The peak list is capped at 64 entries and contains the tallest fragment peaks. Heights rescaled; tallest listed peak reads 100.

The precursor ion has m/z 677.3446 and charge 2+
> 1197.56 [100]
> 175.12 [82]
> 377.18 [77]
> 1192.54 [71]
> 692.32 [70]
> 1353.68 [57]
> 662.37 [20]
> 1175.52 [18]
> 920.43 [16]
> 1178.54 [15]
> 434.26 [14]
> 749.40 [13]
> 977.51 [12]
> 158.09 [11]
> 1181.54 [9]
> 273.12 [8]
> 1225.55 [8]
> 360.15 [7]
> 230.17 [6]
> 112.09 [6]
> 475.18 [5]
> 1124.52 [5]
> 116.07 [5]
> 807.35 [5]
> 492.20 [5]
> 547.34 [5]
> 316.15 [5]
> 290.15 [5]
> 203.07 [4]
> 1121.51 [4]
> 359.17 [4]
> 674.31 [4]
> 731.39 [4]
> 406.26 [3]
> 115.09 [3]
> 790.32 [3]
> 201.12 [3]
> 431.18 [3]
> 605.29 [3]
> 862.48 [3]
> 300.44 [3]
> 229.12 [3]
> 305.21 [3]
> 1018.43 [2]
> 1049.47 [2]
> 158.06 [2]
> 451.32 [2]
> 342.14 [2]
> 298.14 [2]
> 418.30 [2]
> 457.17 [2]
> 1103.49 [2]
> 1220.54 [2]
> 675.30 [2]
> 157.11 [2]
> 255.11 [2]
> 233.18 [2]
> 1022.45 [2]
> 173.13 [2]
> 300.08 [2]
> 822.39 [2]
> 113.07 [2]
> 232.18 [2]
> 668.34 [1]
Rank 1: (tmtpro)-ELDSLN(deam)SDR, very high, 99%
Modified residues: a TMTpro tag on the N-terminus and deamidation on N6
Chemical formula: C49[13C]7H93N13[15N]2O23
Calculated mass: 1352.6744 Da
Mass error: +0.2 ppm
Matched intensity: 63%
Source protein: D-beta-hydroxybutyrate dehydrogenase, mitochondrial (BDH1, Q02338)
Position in protein: 98-106
Organism: Homo sapiens
Neutral mass: 1352.675 Da
Peak assignments: 175.12 [y1]; 377.18 [y3]; 692.32 [y6]; 1353.68 [p]; 662.37 [b3]; 920.43 [y8]; 434.26 [b1]; 749.40 [b4]; 977.51 [b6]; 158.09 [y1-NH3]; 273.12 [y2-NH3]; 360.15 [y3-NH3]; 112.09 [imm(R-NH3)]; 475.18 [y4-NH3]; 807.35 [y7]; 492.20 [y4]; 547.34 [b2]; 316.15 [internal-LDS]; 290.15 [y2]; 203.07 [internal-DS]; 359.17 [y3-H2O]; 674.31 [y6-H2O]; 731.39 [b4-H2O]; 406.26 [a1]; 790.32 [y7-NH3]; 201.12 [internal-SL]; 431.18 [internal-DSLN(deam)]; 605.29 [y5]; 862.48 [b5]; 229.12 [internal-LD]; 305.21 [tag ion]; 298.14 [internal-LDS-H2O]; 675.30 [y6-NH3]; 157.11 [y1-H2O]; 173.13 [internal-SL-CO]; 668.34 [p-H2O++]

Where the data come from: Species sampled: Homo sapiens. Digested with trypsin. The peptides were measured on Q Exactive HF-X. Note that fragments of known charge are reported as if singly charged.